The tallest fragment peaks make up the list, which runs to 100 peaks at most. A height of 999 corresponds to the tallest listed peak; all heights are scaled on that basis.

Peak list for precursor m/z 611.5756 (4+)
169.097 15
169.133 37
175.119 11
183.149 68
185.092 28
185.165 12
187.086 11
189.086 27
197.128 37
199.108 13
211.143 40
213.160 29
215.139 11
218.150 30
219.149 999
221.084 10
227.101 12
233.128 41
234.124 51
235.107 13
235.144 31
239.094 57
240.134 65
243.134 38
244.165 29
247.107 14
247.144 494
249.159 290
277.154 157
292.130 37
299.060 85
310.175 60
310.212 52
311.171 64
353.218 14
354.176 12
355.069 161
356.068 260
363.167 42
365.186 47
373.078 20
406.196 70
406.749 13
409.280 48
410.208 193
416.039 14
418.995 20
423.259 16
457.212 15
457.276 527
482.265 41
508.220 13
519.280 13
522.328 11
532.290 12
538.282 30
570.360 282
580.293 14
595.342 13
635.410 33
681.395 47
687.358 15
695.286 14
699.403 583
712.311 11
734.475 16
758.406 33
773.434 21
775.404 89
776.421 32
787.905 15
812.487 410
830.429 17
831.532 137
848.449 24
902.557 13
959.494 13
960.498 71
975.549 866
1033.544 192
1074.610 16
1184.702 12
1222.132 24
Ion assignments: 310.18: y2 +YK | 423.26: y3 +I | 522.33: y4 +V | 635.41: y5 +L | 734.48: y6 +V | 831.53: y7 +P | 1184.70: y11 | 292.13: b2 +QY | 363.17: b3 +A | 712.31: b5 +YW | 508.22: b4-H2O | 695.29: b5-NH3
Possible identities:
* QYAYWYQQKPGQAPVLVIYK, highly likely
Chemical formula: C119H171N27O29
Calculated mass: 2442.2736 Da
Error: -0.1 ppm
Explained intensity: 5%
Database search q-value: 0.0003
Protein match: Immunoglobulin lambda variable 3-25 (IGLV3-25, P01717)
Taxon: Homo sapiens
Order taken from the database: Q1-Y2, Y4-W5, Y6-K9, P10-A13, Y19-K20

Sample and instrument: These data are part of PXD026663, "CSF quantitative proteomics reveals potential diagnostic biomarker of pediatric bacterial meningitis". This one is from Homo sapiens. Sample details: material: cerebrospinal fluid. The protein sample was treated with trypsin for digestion. The spectra were recorded on Q Exactive. Processing: isotope clusters collapsed and converted to charge 1; other peaks left as measured.